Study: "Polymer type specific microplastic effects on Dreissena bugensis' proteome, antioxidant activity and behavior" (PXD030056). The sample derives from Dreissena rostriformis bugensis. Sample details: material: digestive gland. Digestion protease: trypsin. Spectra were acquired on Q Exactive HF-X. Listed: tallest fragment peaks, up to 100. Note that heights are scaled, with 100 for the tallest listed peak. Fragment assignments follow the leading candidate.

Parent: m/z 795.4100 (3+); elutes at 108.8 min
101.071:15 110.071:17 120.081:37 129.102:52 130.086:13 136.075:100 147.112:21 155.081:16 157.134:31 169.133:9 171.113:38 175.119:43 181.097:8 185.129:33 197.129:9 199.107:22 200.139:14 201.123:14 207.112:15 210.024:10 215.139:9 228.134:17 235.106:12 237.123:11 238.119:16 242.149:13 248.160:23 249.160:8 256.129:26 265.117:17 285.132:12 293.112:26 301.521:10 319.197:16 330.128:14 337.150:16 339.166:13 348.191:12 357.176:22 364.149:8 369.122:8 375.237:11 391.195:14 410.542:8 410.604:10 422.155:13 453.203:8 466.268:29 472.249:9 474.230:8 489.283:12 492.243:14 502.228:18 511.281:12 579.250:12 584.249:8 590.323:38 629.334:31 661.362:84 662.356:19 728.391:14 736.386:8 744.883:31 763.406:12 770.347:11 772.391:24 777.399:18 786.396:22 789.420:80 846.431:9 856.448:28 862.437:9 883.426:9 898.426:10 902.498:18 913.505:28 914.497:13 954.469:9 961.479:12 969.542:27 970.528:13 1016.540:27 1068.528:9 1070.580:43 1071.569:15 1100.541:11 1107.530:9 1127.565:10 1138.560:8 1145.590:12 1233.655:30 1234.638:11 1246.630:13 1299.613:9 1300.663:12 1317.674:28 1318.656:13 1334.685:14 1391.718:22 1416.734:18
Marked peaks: Imm-Y (136.075), y6+ (661.362), y7+ (789.420), y1+ (175.119), y5+ (590.323), b2+ (185.129), a2+ (157.134), y12+ (1317.674), y9+ (1016.540), y7-NH3+ (772.391), y8+ (902.498), y13+ (1416.734), Imm-Q (101.071), EAYK internal (492.243), EEA internal (330.128), YEE internal (422.155), y11+ (1246.630), y12-NH3+ (1300.663), y4+ (489.283), y10+ (1145.590), b3+ (348.191), y3+ (375.237), y19++ (1100.541), y10-H2O+ (1127.565), b15++ (862.437), y4-NH3+ (472.249), AYE internal (364.149), b10+ (1138.560)
What it could be:
#1 IAYEEAYKVATENLQATNSIR	secure
Modifications: none; Formula: C104H166N28O36; Mass error: +2.6 ppm; Explained intensity: 37%; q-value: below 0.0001; Residues the ladder does not order: I1-A2, E4-K8, S19-I20
Likely co-fragmented peptide: TPGTYTIQVYFATK, 2+, precursor 795.42. Ions: y1+ (147.112), b2+ (199.107), y2+ (248.160), b3+ (256.129), y3+ (319.197), b4+ (357.176), y4+ (466.268), y8+ (969.542), y9+ (1070.580), y10+ (1233.655), y12+ (1391.718)